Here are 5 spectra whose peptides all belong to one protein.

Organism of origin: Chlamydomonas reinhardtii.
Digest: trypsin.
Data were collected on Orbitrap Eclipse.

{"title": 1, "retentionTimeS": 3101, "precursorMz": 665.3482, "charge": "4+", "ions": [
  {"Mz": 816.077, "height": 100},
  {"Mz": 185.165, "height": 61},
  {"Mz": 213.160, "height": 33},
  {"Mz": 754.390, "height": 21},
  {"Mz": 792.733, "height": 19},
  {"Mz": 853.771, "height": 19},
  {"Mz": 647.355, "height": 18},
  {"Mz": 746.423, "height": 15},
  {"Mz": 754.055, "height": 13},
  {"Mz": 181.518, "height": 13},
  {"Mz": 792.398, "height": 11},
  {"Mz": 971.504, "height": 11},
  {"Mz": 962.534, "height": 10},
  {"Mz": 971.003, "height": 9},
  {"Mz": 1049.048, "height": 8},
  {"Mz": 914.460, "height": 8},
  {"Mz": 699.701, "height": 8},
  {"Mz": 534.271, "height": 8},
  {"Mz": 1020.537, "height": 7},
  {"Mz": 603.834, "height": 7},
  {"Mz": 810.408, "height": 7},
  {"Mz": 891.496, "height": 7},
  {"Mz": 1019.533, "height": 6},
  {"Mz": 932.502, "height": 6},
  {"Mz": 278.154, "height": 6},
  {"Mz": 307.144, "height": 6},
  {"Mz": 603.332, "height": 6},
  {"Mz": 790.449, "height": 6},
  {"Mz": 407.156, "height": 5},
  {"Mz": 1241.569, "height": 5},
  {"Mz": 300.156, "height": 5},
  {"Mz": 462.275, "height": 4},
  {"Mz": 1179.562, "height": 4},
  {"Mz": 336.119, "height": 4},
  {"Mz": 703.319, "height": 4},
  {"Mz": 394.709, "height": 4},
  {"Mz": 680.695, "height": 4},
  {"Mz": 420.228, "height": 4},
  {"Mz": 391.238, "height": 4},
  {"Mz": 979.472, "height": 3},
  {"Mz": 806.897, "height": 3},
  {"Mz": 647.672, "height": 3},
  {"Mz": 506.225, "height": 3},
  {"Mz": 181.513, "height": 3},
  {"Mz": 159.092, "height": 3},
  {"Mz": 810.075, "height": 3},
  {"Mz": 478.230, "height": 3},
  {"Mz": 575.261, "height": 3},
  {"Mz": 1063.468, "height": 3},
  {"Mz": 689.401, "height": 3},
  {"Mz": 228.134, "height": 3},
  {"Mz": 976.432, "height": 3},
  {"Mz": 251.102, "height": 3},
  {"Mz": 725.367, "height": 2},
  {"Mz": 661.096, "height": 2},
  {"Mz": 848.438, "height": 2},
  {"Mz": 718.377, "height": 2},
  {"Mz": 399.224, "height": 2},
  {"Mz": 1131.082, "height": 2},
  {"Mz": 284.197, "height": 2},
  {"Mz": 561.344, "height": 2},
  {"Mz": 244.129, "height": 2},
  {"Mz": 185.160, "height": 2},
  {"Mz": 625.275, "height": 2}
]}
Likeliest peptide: VLADYGVLSKYEDDKATTQVALMK, secure
Fragment matches:
278.154 → y2
391.238 → y3
462.275 → y4
561.344 → y5
689.401 → y6
790.449 → y7
891.496 → y8
962.534 → y9
603.332 → y11²⁺
725.367 → y13²⁺
806.897 → y14²⁺
914.460 → y16²⁺
971.003 → y17²⁺
647.672 → y17³⁺
1020.537 → y18²⁺
680.695 → y18³⁺
1049.048 → y19²⁺
699.701 → y19³⁺
754.055 → y20³⁺
792.398 → y21³⁺
816.077 → y22³⁺
853.771 → y23³⁺
213.160 → b2
284.197 → b3
399.224 → b4
718.377 → b7
185.165 → a2
661.096 → p-NH3⁴⁺
228.134 → internal QV
244.129 → internal DK
300.156 → internal LAD
336.119 → internal DYG
407.156 → internal ADYG
603.834 → y11²⁺ iso1
754.390 → y20³⁺ iso1
792.733 → y21³⁺ iso1
971.504 → y17²⁺ iso1
Looks chimeric with: GKSAAC(cam)AGLC(cam)SWVINIC(cam)K/3 at m/z 665.66, with y2 307.144, y3 420.228, y4 534.271, b6 575.261, y5 647.355, b8 703.319, y6 746.423, y7 932.502, b10 976.432, y8 1019.533, b11 1063.468, y9 1179.562

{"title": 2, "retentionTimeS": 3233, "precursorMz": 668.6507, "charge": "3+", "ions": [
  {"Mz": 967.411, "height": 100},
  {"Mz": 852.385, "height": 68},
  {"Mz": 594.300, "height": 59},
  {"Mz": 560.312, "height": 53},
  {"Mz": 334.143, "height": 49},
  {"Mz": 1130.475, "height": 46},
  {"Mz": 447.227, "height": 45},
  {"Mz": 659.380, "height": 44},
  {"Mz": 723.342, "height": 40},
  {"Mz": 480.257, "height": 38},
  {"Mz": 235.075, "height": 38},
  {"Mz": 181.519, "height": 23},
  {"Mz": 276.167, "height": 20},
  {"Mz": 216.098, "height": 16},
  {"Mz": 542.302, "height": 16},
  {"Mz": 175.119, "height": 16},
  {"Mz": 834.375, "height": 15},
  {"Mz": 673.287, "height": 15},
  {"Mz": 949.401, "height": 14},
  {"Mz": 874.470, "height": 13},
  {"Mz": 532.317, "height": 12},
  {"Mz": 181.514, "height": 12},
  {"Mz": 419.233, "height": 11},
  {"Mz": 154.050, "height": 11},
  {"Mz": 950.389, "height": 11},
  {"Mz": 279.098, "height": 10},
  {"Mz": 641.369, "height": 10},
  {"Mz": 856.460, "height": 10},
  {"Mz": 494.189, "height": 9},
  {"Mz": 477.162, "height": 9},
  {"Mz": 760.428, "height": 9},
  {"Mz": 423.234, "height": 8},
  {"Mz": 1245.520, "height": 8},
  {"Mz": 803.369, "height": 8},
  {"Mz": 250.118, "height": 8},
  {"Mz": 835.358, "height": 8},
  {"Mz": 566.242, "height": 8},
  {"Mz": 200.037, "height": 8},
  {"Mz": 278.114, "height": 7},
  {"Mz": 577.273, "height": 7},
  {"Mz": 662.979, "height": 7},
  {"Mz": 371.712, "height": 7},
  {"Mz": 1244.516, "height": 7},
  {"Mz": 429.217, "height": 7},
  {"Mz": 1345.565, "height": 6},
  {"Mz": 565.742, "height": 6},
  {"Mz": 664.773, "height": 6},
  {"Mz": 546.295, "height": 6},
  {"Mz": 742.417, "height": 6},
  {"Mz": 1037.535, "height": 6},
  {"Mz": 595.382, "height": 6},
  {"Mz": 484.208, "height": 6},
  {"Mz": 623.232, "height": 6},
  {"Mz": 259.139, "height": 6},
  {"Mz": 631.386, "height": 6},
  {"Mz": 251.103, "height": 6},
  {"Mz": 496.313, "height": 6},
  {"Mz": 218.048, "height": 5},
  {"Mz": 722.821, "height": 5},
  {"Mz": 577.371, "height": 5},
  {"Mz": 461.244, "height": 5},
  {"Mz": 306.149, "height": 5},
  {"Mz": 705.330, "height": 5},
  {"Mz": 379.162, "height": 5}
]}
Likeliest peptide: SM(ox)VLLVTNYDEENGFTR, secure
Fragment matches:
175.119 → y1
276.167 → y2
423.234 → y3
480.257 → y4
594.300 → y5
723.342 → y6
852.385 → y7
967.411 → y8
484.208 → y8²⁺
1130.475 → y9
565.742 → y9²⁺
1244.516 → y10
1345.565 → y11
673.287 → y11²⁺
722.821 → y12²⁺
235.075 → b2
334.143 → b3
447.227 → b4
560.312 → b5
659.380 → b6
760.428 → b7
874.470 → b8
1037.535 → b9
259.139 → y2-NH3
577.273 → y5-NH3
705.330 → y6-H2O
834.375 → y7-H2O
835.358 → y7-NH3
949.401 → y8-H2O
950.389 → y8-NH3
664.773 → y11-NH3²⁺
429.217 → b4-H2O
496.313 → b5-CH4SO
542.302 → b5-H2O
595.382 → b6-CH4SO
641.369 → b6-H2O
742.417 → b7-H2O
856.460 → b8-H2O
306.149 → a3
419.233 → a4
532.317 → a5
631.386 → a6
662.979 → p-NH3³⁺
216.098 → internal TN
250.118 → internal NY-CO
251.103 → internal YD-CO
278.114 → internal NY
279.098 → internal YD
379.162 → internal TNY
494.189 → internal TNYD
566.242 → y9²⁺ iso1
1245.520 → y10 iso1

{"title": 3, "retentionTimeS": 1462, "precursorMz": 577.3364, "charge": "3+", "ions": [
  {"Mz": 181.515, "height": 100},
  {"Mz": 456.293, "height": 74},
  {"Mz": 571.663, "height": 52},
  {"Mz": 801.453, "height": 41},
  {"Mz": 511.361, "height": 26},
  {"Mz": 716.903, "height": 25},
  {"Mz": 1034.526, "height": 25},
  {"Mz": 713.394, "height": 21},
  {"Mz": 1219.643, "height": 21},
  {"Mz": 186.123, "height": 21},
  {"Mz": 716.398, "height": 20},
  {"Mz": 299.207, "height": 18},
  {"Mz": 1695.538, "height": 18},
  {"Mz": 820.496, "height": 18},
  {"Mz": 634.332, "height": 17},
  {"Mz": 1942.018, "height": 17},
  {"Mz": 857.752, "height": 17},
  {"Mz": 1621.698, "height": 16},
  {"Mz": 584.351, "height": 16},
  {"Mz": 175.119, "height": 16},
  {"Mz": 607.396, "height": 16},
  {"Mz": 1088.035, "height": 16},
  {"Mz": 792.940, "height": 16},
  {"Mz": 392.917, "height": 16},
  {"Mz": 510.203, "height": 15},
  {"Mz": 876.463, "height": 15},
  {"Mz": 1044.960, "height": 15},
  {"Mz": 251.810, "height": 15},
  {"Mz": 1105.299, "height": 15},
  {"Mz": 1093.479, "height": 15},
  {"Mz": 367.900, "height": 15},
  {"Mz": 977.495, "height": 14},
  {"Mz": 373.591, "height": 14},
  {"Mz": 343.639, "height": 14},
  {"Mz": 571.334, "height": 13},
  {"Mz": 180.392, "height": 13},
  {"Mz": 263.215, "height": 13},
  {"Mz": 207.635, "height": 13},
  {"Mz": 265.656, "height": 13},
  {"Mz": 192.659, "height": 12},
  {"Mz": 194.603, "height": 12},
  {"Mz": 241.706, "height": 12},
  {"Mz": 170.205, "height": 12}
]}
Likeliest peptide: KGLLVGKGTYEQPALR, secure
Fragment matches:
175.119 → y1
456.293 → y4
584.351 → y5
713.394 → y6
876.463 → y7
1034.526 → y9
1219.643 → y11
716.398 → y13²⁺
801.453 → y15²⁺
186.123 → b2
299.207 → b3
511.361 → b5
792.940 → y15-NH3²⁺
571.334 → p-H2O³⁺
571.663 → p-NH3³⁺
716.903 → y13²⁺ iso1

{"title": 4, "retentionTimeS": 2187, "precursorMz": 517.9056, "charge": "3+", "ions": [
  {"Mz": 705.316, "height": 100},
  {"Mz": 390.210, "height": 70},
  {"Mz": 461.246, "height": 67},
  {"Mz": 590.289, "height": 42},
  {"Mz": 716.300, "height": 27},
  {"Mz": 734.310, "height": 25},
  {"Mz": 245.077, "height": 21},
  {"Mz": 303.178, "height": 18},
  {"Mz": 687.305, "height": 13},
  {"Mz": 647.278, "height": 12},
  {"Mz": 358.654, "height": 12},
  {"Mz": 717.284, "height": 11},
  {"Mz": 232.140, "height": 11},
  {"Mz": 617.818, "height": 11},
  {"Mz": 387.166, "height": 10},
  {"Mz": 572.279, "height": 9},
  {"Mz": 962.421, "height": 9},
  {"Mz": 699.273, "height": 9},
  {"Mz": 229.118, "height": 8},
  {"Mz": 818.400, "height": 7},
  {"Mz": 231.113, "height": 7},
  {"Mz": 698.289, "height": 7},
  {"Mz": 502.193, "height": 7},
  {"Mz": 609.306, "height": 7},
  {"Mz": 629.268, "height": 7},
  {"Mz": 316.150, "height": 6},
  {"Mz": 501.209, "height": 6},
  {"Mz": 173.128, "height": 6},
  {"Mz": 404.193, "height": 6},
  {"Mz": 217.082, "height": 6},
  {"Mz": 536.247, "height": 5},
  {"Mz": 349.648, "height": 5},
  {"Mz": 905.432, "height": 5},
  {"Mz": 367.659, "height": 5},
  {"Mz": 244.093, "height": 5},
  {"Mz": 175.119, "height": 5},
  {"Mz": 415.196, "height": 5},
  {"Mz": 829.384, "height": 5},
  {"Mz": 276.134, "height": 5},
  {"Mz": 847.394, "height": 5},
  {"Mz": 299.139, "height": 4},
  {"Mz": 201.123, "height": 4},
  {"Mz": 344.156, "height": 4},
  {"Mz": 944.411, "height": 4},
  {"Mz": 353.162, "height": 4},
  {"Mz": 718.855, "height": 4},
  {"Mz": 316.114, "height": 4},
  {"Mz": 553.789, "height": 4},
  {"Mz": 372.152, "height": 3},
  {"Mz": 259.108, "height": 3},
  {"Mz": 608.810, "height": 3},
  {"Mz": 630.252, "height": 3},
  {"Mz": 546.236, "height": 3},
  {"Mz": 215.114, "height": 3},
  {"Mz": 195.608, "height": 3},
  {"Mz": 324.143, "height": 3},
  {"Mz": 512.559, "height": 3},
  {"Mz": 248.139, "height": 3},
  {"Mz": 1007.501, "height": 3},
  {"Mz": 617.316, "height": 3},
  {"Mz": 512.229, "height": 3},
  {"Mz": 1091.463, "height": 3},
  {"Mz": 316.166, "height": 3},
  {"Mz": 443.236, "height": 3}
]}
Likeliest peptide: QFQDQSLDEASAGR, secure
Fragment matches:
175.119 → y1
232.140 → y2
303.178 → y3
390.210 → y4
195.608 → y4²⁺
461.246 → y5
590.289 → y6
705.316 → y7
353.162 → y7²⁺
818.400 → y8
905.432 → y9
276.134 → b2
404.193 → b3
647.278 → b5
734.310 → b6
847.394 → b7
962.421 → b8
1091.463 → b9
215.114 → y2-NH3
443.236 → y5-H2O
572.279 → y6-H2O
687.305 → y7-H2O
344.156 → y7-H2O²⁺
259.108 → b2-NH3
387.166 → b3-NH3
501.209 → b4-H2O
502.193 → b4-NH3
629.268 → b5-H2O
630.252 → b5-NH3
716.300 → b6-H2O
717.284 → b6-NH3
829.384 → b7-H2O
944.411 → b8-H2O
248.139 → a2
512.229 → p-NH3³⁺
173.128 → internal SL-CO
201.123 → internal SL
217.082 → internal DE-CO
229.118 → internal LD
244.093 → internal QD
245.077 → internal DE
316.114 → internal DEA
316.150 → internal SLD
372.152 → internal QDQ
512.559 → p-NH3³⁺ iso1

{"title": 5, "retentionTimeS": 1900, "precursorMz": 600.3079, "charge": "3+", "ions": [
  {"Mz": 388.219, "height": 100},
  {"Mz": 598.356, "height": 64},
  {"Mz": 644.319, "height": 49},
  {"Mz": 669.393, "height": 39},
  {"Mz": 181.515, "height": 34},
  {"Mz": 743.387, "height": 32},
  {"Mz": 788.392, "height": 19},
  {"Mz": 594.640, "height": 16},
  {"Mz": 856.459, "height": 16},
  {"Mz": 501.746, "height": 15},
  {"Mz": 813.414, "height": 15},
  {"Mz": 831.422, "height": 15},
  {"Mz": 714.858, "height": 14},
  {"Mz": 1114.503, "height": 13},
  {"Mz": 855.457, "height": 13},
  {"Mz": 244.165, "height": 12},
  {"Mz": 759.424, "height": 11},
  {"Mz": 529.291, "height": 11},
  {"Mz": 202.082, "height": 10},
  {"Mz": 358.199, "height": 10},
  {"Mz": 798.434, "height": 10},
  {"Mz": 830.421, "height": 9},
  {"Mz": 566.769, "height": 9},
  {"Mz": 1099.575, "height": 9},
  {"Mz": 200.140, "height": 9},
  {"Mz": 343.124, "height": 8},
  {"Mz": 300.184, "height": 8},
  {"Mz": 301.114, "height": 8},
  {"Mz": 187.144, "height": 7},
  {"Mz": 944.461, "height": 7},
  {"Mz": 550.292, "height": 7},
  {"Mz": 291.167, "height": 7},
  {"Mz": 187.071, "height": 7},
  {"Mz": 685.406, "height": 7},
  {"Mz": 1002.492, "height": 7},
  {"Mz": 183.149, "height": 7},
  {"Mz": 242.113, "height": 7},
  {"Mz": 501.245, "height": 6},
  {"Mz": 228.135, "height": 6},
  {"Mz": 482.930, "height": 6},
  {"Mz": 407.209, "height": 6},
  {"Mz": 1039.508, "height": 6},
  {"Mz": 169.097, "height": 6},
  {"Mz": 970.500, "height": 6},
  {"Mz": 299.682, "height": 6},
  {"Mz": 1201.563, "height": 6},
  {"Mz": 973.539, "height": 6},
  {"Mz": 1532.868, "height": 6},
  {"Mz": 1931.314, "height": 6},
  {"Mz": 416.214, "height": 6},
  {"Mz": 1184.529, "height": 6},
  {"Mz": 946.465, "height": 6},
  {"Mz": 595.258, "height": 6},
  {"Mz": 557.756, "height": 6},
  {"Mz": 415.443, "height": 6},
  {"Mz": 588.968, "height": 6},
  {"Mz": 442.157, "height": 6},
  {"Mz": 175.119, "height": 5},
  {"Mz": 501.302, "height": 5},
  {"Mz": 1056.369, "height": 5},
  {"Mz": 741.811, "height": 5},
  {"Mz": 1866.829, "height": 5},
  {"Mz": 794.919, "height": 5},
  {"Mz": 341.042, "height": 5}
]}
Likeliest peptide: C(cam)RLVDVSNGEAPLPGSK, secure
Fragment matches:
291.167 → y3
388.219 → y4
501.302 → y5
598.356 → y6
299.682 → y6²⁺
669.393 → y7
798.434 → y8
855.457 → y9
529.291 → b4
644.319 → b5
743.387 → b6
830.421 → b7
944.461 → b8
501.245 → b9²⁺
1201.563 → b11
1039.508 → y11-NH3
1184.529 → b11-NH3
594.640 → p-NH3³⁺
169.097 → internal AP
187.071 → internal GE
202.082 → internal SN
242.113 → internal PGS
301.114 → internal NGE

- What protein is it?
  Flagellar radial spoke protein 1 (RSP1, Q27YU0).

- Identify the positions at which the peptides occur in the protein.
  QFQDQSLDEASAGR (219-232), SMVLLVTNYDEENGFTR (368-384), CRLVDVSNGEAPLPGSK (390-406), VLADYGVLSKYEDDKATTQVALMK (429-452), KGLLVGKGTYEQPALR (675-690).

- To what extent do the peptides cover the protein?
  The protein has 814 residues and they cover 88 of them (11%).